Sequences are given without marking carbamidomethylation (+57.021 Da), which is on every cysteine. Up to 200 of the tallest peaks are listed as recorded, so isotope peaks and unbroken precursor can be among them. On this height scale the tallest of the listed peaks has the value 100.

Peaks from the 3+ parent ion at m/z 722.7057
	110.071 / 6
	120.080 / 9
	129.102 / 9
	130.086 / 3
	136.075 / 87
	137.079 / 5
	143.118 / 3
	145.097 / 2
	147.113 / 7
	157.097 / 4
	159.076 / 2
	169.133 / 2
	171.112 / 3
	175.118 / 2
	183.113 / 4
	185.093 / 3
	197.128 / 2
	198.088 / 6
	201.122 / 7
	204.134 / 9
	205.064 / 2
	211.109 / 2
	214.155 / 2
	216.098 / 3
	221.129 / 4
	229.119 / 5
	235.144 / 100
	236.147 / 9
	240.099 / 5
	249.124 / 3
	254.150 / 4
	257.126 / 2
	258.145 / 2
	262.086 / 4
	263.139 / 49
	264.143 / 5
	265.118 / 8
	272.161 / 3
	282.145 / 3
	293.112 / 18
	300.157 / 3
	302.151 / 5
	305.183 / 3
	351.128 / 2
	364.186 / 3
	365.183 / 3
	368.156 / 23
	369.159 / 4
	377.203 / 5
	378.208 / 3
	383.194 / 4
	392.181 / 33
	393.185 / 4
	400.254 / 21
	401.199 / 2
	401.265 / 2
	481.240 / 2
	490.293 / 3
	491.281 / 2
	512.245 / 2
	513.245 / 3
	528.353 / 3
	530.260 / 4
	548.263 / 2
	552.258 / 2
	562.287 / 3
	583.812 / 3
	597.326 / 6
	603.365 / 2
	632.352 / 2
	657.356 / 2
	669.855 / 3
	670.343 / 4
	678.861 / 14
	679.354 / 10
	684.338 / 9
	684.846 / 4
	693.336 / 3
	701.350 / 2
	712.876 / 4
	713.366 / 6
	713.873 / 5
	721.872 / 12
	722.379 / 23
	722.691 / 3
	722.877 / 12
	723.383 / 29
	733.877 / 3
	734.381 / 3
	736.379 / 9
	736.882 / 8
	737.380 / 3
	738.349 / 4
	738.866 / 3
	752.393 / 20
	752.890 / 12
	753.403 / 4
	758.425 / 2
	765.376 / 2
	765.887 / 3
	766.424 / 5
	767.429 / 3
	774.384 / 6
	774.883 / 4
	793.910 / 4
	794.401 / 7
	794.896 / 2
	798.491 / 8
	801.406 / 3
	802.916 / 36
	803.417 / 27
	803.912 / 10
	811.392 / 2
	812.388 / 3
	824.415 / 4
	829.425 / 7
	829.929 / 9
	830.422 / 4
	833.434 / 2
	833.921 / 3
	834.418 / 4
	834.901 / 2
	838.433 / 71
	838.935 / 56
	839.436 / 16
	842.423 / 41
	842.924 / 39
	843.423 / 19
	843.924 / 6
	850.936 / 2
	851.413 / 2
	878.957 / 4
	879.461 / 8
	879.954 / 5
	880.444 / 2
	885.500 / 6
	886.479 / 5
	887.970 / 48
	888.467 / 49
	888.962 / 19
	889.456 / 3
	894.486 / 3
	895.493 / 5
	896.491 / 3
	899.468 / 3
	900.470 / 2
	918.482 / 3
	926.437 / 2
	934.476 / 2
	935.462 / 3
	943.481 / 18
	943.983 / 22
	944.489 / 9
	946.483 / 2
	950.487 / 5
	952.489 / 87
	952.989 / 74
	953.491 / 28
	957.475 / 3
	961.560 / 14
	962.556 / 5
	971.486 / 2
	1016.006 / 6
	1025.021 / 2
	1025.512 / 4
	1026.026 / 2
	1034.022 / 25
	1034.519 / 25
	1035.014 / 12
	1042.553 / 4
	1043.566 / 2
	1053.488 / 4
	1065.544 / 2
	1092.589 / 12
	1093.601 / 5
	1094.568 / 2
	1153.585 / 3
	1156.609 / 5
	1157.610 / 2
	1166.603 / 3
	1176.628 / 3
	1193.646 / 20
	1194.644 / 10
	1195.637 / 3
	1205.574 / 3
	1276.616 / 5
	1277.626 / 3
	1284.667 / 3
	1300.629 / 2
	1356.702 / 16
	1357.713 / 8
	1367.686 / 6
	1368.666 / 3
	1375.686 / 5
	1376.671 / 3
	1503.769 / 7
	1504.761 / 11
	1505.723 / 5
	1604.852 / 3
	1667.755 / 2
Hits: {"VYEVATFYTMYNRKPVGK": 0.99}
PTMs: none
Monoisotopic mass: 2165.0979 Da
Intensity explained: 69%
Bonds covered: 15 of 17
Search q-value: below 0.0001
Observed mass: 2165.095 Da
Peak labels: imm F at 120.080, y1-H2O at 129.102, y1-NH3 at 130.086, imm Y at 136.075, imm Y isotope at 137.079, VA-CO internal at 143.118, y1 at 147.113, VG internal at 157.097, PV-CO internal at 169.133, VA internal at 171.112, PV internal at 197.128, EV-CO internal at 201.122, y2 at 204.134, EV-H2O internal at 211.109, TF-CO internal at 221.129, EV internal at 229.119, a2 at 235.144, a2 isotope at 236.147, TF internal at 249.124, PVG internal at 254.150, b2 at 263.139, b2 isotope at 264.143, YT internal at 265.118, VAT internal at 272.161, EVA-H2O internal at 282.145, YE internal at 293.112, EVA internal at 300.157, a3 at 364.186, b3 at 392.181, b3 isotope at 393.185, y4 at 400.254, y5 at 528.353, b5 at 562.287, y10++ at 597.326, y11-H2O++ at 669.855, y11-NH3++ at 670.343, y11++ at 678.861, y12++ at 752.393, y12++ isotope at 752.890, y13-H2O++ at 793.910, y13-NH3++ at 794.401, y13-NH3++ isotope at 794.896, y7 at 798.491, y13++ at 802.916, y13++ isotope at 803.417, y13++ 2nd isotope at 803.912, y14-H2O++ at 829.425, y14-NH3++ at 829.929, y14++ at 838.433, y14++ isotope at 838.935, y14++ 2nd isotope at 839.436, y15-H2O++ at 878.957, y15-NH3++ at 879.461, y15++ at 887.970, y15++ isotope at 888.467, y15++ 2nd isotope at 888.962, y15++ 3rd isotope at 889.456, y16-H2O++ at 943.481, y16-H2O++ isotope at 943.983, y16-H2O++ 2nd isotope at 944.489, y16++ at 952.489, y16++ isotope at 952.989, y16++ 2nd isotope at 953.491, y8 at 961.560, y8 isotope at 962.556, y17-H2O++ at 1025.021, y17-NH3++ at 1025.512, y17++ at 1034.022, y17++ isotope at 1034.519, y17++ 2nd isotope at 1035.014, y9 at 1092.589, y9 isotope at 1093.601, y10-NH3 at 1176.628, y10 at 1193.646, y10 isotope at 1194.644, y10 2nd isotope at 1195.637, y11 at 1356.702, y11 isotope at 1357.713, y12 at 1503.769, y12 isotope at 1504.761

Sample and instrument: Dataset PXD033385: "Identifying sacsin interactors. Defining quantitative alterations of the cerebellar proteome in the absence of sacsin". Species listed for the study: Homo sapiens and Mus musculus. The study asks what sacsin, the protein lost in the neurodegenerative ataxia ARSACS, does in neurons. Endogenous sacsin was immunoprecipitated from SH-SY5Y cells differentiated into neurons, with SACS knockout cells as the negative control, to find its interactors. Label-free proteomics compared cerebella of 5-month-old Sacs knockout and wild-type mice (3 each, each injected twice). The sample: strain: C57BL/6; material: cerebellum; genotype: Sacs knockout; extract: whole tissue lysate (8 M urea); method: Orbitrap Exploris 480. Digestion of the proteins employed trypsin. These are HCD spectra.